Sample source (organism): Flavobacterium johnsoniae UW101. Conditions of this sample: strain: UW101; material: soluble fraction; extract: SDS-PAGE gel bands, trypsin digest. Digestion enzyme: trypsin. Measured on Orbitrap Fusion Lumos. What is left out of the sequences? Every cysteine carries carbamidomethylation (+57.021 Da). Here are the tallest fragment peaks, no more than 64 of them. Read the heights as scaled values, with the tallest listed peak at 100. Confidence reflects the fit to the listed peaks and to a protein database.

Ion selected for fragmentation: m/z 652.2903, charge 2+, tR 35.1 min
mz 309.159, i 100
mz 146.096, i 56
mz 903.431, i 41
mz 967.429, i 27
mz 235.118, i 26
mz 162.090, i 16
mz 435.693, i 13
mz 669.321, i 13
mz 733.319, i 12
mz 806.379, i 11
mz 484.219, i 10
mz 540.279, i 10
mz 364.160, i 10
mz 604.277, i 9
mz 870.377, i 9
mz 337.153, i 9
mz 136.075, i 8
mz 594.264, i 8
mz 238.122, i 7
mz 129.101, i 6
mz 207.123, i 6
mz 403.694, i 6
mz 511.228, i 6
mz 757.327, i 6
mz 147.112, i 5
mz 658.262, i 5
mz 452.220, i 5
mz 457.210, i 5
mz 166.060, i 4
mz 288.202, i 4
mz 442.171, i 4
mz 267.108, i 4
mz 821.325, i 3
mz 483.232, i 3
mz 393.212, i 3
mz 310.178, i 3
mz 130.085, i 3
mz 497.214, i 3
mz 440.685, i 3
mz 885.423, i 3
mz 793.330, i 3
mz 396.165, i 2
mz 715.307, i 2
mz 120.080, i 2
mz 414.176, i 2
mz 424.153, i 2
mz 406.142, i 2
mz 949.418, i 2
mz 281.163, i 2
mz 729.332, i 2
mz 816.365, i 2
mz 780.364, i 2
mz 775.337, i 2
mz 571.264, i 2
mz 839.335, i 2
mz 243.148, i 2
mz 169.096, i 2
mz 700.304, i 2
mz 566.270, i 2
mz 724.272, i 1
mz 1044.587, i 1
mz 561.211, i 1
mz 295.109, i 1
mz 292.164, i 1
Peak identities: {"120.080": "imm(F)", "129.101": "y1-H2O", "130.085": "y1-NH3", "136.075": "imm(Y)", "147.112": "y1", "162.090": "a1", "207.123": "int(PH-CO)", "235.118": "int(PH)", "267.108": "int(HE)", "292.164": "y2-H2O", "295.109": "int(FM[Oxidation])", "309.159": "a2", "310.178": "y2", "337.153": "b2", "364.160": "int(PHE)", "393.212": "y3-CH4SO", "396.165": "int(HEF-H2O)", "403.694": "y6-CH4SO++", "406.142": "int(EFM[Oxidation]-H2O)", "414.176": "int(HEF)", "424.153": "int(EFM[Oxidation])", "435.693": "y6++", "452.220": "y7-CH4SO++", "457.210": "y3", "484.219": "y7++", "511.228": "int(FPHE)", "540.279": "y4-CH4SO", "561.211": "int(HEFM[Oxidation])", "571.264": "b4", "604.277": "y4", "658.262": "int(PHEFM[Oxidation])", "669.321": "y5-CH4SO", "700.304": "b5", "715.307": "y5-H2O", "733.319": "y5", "806.379": "y6-CH4SO", "821.325": "int(PHEFM[Oxidation]Y)", "870.377": "y6", "903.431": "y7-CH4SO", "949.418": "y7-H2O", "967.429": "y7"}
ID: [Delta:H(2)C(2)]-YFPHEFM[Oxidation]YK - 0.85
PTMs: an acetaldehyde adduct on the N-terminus and oxidation on M7
Theoretical neutral mass: 1302.5743 Da
Bond coverage: 7 of 8
From protein: Deoxyhypusine synthase (Fjoh_2810, A5FG35)
Protein positions: 144-152